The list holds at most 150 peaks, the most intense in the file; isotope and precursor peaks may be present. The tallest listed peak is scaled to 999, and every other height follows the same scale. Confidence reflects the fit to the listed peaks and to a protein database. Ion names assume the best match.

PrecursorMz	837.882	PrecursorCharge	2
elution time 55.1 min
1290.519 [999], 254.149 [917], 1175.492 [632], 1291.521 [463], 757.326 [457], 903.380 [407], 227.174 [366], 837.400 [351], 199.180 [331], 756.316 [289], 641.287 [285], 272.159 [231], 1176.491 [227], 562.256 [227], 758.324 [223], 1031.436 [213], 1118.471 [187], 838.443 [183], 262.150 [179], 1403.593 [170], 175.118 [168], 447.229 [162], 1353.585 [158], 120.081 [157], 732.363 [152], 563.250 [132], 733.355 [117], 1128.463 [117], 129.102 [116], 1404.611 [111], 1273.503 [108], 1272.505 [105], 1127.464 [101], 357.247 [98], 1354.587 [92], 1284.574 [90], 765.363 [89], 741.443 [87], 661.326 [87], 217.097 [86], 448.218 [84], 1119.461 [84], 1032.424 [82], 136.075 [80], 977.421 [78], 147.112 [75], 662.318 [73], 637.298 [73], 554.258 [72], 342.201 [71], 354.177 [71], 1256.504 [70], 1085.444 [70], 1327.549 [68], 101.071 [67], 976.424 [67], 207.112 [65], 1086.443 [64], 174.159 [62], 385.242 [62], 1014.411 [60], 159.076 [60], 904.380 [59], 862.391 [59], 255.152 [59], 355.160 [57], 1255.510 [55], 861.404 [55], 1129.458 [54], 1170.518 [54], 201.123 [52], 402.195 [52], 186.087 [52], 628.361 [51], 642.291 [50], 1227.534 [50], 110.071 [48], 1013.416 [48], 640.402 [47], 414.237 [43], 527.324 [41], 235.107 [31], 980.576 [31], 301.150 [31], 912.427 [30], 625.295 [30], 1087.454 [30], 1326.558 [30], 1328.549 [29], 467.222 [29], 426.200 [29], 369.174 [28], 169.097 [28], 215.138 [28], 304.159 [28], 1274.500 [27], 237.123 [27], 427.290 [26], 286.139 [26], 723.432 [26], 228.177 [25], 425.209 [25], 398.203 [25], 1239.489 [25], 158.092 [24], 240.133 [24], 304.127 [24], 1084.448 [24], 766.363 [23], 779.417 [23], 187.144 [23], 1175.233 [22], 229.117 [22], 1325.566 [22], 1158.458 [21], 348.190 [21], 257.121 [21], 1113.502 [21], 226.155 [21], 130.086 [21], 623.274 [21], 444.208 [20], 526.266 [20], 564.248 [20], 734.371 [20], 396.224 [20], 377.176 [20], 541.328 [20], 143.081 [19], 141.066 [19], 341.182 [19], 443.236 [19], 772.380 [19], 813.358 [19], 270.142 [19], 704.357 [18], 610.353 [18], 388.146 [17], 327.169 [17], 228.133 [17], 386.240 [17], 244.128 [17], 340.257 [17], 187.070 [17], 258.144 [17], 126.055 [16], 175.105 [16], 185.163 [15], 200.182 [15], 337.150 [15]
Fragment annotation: 101.071 imm(Q); 120.081 imm(F); 136.075 imm(Y); 141.066 b2-H2O; 158.092 y1-NH3; 159.076 b2; 175.118 y1; 187.144 internal TL-CO; 199.180 internal LI-CO; 200.182 internal LI-CO iso1; 201.123 internal ID-CO; 215.138 internal TL; 227.174 internal LI; 228.177 internal LI iso1; 229.117 internal ID; 254.149 b3-H2O; 255.152 b3-H2O iso1; 272.159 b3; 286.139 internal IDG; 304.159 y2; 342.201 internal LID; 357.247 a4; 385.242 b4; 388.146 internal DGSQ; 467.222 y3; 554.258 y4; 623.274 y5-H2O; 641.287 y5; 642.291 y5 iso1; 756.316 y6; 772.380 b8; 903.380 y7; 904.380 y7 iso1; 1013.416 y8-H2O; 1014.411 y8-NH3; 1031.436 y8; 1118.471 y9; 1158.458 y10-NH3; 1175.492 y10; 1176.491 y10 iso1; 1272.505 y11-H2O; 1273.503 y11-NH3; 1274.500 y11-NH3 iso1; 1290.519 y11; 1291.521 y11 iso1; 1353.585 b13-H2O; 1354.587 b13-H2O iso1; 1403.593 y12
Proposed peptide: GTLIDGSQFDSSYER
Confidence in the match: 99%
Mods: none
Chemical formula: C71H107N19O28
Calculated monoisotopic mass: 1673.7533 Da
Protein: Peptidyl-prolyl cis-trans isomerase (VC_0354, Q9KV04)
Protein positions: 176-190
Precursor neutral mass: 1673.749 Da

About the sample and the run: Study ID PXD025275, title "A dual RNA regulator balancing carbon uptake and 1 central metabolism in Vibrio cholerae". Organism of origin: Vibrio cholerae O1 biovar El Tor str. N16961. Experimental condition: material: cell lysate immunoprecipitate; genotype: wild type with SPA-tagged vcdP over-expression plasmid; treatment: anti-FLAG pull-down; medium: LB; time: mid-log phase. enzyme=trypsin. Fragmentation by HCD; spectra measured on Q Exactive Plus.